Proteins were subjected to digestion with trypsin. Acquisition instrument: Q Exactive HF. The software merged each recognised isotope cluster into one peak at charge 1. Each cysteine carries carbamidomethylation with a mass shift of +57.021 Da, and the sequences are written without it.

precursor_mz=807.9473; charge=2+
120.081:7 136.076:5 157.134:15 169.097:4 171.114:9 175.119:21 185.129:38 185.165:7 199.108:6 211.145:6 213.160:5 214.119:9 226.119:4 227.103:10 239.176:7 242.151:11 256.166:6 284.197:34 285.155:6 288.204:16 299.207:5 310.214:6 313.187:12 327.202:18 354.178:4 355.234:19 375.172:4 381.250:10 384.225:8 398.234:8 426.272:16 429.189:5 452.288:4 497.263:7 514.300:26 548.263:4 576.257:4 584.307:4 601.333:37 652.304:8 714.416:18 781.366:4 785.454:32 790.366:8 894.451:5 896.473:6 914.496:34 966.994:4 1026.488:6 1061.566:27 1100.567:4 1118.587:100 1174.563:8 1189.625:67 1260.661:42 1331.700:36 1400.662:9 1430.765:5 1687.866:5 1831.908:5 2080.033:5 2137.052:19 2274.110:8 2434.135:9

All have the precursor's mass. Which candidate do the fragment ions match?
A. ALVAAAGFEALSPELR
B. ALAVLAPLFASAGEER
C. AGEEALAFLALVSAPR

The answer is A. A count of matched b and y ions gives 17 for A, 6 for B and 1 for C.

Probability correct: 99%
Marked peaks: immonium F = 120.081, a2 = 157.134, int. VA = 171.114, y1 = 175.119, b2 = 185.129, int. LV-CO = 185.165, int. PE-CO = 199.108, int. LV = 213.160, int. AAA = 214.119, int. PE = 227.103, int. VAA = 242.151, b3 = 284.197, y2 = 288.204, int. VAAA = 313.187, b4 = 355.234, b5 = 426.272, y4 = 514.300, y5-NH3 = 584.307, y5 = 601.333, y6 = 714.416, y7 = 785.454, y8 = 914.496, y9 = 1061.566, y10-H2O = 1100.567, y10 = 1118.587, y11 = 1189.625, y12 = 1260.661, y13 = 1331.700, y14 = 1430.765